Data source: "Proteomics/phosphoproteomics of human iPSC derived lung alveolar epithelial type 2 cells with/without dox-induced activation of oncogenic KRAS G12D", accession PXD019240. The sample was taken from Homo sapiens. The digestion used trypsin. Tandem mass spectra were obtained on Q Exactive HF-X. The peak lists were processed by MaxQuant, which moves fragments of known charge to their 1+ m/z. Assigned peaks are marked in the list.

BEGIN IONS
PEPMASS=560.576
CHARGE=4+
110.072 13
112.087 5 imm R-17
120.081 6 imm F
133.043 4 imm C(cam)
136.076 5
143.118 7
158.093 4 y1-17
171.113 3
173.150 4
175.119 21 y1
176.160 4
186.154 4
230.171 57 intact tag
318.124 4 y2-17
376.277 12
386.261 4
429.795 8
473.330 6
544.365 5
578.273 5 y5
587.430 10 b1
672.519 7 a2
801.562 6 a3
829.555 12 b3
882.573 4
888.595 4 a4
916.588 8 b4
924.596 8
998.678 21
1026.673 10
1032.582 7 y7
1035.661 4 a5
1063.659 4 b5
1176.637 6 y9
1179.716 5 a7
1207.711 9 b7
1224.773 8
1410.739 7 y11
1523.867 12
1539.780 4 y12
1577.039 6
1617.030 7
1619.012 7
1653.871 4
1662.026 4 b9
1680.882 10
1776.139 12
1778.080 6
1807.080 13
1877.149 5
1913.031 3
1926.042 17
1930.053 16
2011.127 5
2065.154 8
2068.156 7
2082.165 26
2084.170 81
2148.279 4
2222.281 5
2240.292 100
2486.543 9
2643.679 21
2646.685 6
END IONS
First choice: [TMT6plex]-K[TMT6plex]IESFGSPK[TMT6plex]GSVC[Carbamidomethyl]R - almost certain
Mods: a TMT 6/10/11-plex tag on the N-terminus, a TMT 6/10/11-plex tag on K1, a TMT 6/10/11-plex tag on K9 and carbamidomethylation on C13 | Formula: C90[13C]12H170N23[15N]3O27S | Calculated monoisotopic mass: 2238.2763 Da | Share of listed intensity explained: 28% | Backbone bonds with an ion: 8 of 13 | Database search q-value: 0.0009 | From protein: E3 SUMO-protein ligase RanBP2 (RANBP2, P49792) | Organism: Homo sapiens | Order taken from the database: G6-S7, P8-K9, G10-C13